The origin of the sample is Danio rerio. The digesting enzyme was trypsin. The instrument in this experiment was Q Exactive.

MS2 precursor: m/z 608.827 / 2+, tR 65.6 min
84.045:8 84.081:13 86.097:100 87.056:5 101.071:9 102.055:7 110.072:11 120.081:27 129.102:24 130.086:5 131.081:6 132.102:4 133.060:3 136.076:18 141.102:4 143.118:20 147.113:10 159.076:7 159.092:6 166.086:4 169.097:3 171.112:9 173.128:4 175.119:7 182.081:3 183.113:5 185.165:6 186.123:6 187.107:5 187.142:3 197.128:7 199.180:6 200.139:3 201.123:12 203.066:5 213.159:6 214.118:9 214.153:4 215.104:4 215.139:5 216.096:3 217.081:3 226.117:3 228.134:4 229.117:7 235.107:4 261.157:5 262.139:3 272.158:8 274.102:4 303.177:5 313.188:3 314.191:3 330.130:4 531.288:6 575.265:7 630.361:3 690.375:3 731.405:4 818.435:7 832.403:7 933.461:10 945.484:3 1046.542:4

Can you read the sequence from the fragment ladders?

In neutral form, the 2+ precursor at m/z 608.827 has a mass of 1215.639 Da.

y ions read from the C-terminal end; the starting point is water plus a proton (19.018):
y1 175.119: +156.101 = R
y2 303.177: +128.058 = Q
y4 531.288: +228.111 = maybe D + L/I, or E + V, or M + P; order not shown
y5 630.361: +99.073 = V
y6 731.405: +101.044 = T
y7 818.435: +87.030 = S
y8 933.461: +115.026 = D
y9 1046.542: +113.081 = L/I
The whole peptide (MH+) lies 170.10 above the last y ion, matching maybe A + V, or G + L/I; order not shown

Partial sequence: <170.10>LDSTV<228.111>QR. Read L as L or I.

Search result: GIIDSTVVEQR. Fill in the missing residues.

- GI: calculated 170.106, observed 170.10
- VE: calculated 228.111, observed 228.111
Calculated mass 1215.646 Da; observed 1215.639 Da.

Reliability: 90%
Assignments:
imm L/I: 86.097
a2: 143.118
y8: 933.461
b2: 171.112
imm Q: 101.071
imm E-H2O: 84.045
y7: 818.435
y1: 175.119
imm E: 102.055
y4: 531.288
y2: 303.177
y9: 1046.542
y6: 731.405
y5: 630.361